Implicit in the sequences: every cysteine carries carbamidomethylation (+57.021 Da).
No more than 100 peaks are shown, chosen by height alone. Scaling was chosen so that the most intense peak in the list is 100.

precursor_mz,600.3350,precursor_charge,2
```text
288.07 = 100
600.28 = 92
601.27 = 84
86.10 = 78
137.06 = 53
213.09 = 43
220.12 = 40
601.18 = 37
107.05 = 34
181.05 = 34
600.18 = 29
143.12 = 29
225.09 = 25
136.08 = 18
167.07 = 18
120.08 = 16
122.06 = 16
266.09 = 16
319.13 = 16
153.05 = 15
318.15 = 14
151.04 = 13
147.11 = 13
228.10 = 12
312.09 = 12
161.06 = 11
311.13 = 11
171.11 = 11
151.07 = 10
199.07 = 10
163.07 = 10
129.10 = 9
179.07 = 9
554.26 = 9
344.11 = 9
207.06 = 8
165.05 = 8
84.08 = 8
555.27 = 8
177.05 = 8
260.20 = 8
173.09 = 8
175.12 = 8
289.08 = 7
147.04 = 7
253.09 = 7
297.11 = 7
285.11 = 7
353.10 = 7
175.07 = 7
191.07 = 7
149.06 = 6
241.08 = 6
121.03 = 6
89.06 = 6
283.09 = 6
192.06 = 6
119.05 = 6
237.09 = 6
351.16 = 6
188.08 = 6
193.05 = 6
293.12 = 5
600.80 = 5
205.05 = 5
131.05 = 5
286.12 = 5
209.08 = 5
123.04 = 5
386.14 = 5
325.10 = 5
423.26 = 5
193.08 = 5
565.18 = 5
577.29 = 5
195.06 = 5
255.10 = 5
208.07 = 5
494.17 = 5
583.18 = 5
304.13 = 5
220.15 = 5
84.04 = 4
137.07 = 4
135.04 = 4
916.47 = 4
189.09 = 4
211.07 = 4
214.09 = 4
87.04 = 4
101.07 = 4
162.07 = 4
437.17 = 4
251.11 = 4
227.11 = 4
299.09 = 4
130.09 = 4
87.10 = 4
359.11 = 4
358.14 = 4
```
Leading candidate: GLLSTFASYLK - 98%
Modifications: none
Molecular formula: C57H90N12O16
Theoretical neutral mass: 1198.6598 Da
Error: -3.6 ppm
Explained intensity: 16%
Cleavages seen: 5 of 10
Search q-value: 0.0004
Protein: ARF guanine-nucleotide exchange factor 2 (GEA2, P39993)
Location: 993-1003
Species: Saccharomyces cerevisiae
Observed mass: 1198.655 Da
Residues whose order the peaks leave open: G1-L2, S4-S8
Peak annotations:
147.11 → y1
260.20 → y2
423.26 → y3
916.47 → y8
171.11 → b2
129.10 → y1-H2O
130.09 → y1-NH3
143.12 → a2
84.08 → immonium K-NH3
86.10 → immonium L/I
120.08 → immonium F
136.08 → immonium Y
87.10 → immonium L/I iso1

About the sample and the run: Sample source (organism): Saccharomyces cerevisiae. Experimental condition: strain: BY4741; material: anti-HA immunoprecipitate of cell lysate; genotype: rub1 deletion expressing HA-tagged P. falciparum NEDD8; treatment: anti-HA immunoprecipitation; medium: YPD; extract: in-gel tryptic digest. The sample was digested using trypsin. The instrument in this experiment was Q Exactive HF; ions were fragmented by HCD.